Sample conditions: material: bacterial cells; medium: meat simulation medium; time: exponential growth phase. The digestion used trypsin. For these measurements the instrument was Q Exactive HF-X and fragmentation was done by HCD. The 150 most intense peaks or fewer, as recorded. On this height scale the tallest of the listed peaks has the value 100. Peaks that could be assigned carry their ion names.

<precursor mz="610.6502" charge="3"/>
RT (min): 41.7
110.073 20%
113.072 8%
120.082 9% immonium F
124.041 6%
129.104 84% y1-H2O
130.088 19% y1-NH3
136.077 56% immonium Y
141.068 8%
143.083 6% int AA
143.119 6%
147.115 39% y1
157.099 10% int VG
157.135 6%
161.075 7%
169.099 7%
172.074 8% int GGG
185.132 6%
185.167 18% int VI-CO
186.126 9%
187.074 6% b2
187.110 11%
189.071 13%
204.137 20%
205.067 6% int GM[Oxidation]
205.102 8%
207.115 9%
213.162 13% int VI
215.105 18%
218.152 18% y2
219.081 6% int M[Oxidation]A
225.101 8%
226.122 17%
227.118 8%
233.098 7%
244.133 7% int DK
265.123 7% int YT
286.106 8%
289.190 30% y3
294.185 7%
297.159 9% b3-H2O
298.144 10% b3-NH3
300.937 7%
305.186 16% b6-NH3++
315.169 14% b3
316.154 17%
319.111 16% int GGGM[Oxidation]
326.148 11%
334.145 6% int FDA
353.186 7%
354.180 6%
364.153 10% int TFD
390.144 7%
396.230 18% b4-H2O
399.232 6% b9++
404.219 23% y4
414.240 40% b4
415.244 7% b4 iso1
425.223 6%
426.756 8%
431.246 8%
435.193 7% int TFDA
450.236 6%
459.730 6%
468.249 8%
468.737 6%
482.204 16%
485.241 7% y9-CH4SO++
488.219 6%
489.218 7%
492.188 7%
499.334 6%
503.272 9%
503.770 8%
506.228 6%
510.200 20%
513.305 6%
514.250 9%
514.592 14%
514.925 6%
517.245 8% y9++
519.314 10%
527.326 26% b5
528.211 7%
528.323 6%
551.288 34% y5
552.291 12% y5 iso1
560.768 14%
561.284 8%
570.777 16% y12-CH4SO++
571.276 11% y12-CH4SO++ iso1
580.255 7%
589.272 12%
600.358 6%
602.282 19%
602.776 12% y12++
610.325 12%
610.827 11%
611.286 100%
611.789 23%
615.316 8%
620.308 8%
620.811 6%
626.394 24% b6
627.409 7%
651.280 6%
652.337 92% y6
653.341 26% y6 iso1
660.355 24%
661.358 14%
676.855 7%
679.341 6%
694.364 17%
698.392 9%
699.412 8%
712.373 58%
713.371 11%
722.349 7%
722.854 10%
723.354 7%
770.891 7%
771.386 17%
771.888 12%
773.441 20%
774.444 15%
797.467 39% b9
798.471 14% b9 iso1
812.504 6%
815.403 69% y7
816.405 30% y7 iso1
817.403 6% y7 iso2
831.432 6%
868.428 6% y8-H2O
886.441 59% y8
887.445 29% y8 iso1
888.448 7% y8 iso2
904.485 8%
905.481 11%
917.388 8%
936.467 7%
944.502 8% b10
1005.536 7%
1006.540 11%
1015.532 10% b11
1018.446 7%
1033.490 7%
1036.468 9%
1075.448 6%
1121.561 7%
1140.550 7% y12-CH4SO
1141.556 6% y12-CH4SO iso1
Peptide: ADKVIVGGGM[Oxidation]AYTFDAAK
How sure: firm
Could also be: -
Modifications: oxidation on M10
Elemental formula: C81H128N20O26S
Calculated mass: 1828.9029 Da
Bond coverage: 14 of 17
Precursor neutral mass: 1828.929 Da
Residues the ladder does not order: A1-D2